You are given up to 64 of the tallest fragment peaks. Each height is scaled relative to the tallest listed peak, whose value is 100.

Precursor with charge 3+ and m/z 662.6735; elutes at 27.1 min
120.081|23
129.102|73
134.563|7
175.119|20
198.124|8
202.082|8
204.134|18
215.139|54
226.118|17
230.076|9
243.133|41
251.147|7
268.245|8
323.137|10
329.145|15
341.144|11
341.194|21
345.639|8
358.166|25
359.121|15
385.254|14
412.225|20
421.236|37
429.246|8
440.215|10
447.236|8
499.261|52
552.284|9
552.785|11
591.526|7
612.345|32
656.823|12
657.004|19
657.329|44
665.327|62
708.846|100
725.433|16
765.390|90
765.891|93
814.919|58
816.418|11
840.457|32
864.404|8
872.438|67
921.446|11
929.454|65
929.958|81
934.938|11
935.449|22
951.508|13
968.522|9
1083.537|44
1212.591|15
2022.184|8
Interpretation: KNDVISPEFDENGRPLR (near certain)
Monoisotopic mass: 1984.9967 Da
Matched intensity: 59%
Cleavages seen: 10 of 16
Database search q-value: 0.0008
Protein's organism: Escherichia coli
Observed mass: 1984.999 Da
Order not shown by the fragments: P7-E8, F9-D10, E11-R14, P15-L16
Assigned peaks: 120.081 -> imm(F), 175.119 -> y1+, 202.082 -> int(ND-CO), 226.118 -> b2-NH3+, 230.076 -> int(ND), 329.145 -> int(NDV), 341.144 -> b3-NH3+, 358.166 -> b3+, 359.121 -> int(DEN), 385.254 -> y3+, 412.225 -> y7-H2O++, 421.236 -> y7++, 440.215 -> b4-NH3+, 552.284 -> y9++, 552.785 -> y9++ isotope, 656.823 -> y11-NH3++, 657.004 -> parent-NH3+++, 665.327 -> y11++, 708.846 -> y12++, 765.390 -> y13++, 765.891 -> y13++ isotope, 814.919 -> y14++, 872.438 -> y15++, 929.454 -> y16++, 929.958 -> y16++ isotope

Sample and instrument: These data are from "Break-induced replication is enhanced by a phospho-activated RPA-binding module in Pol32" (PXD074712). Species in the dataset: Escherichia coli and Saccharomyces cerevisiae. Sample details: material: recombinant Trx-Pol32 RBM (aa 248-264) fusion protein expressed in E. coli; treatment: in vitro kinase reaction with TAP-tagged Cdc5. Enzymatic digestion was performed using trypsin. Spectra were acquired by HCD fragmentation; the instrument was Orbitrap Exploris 480.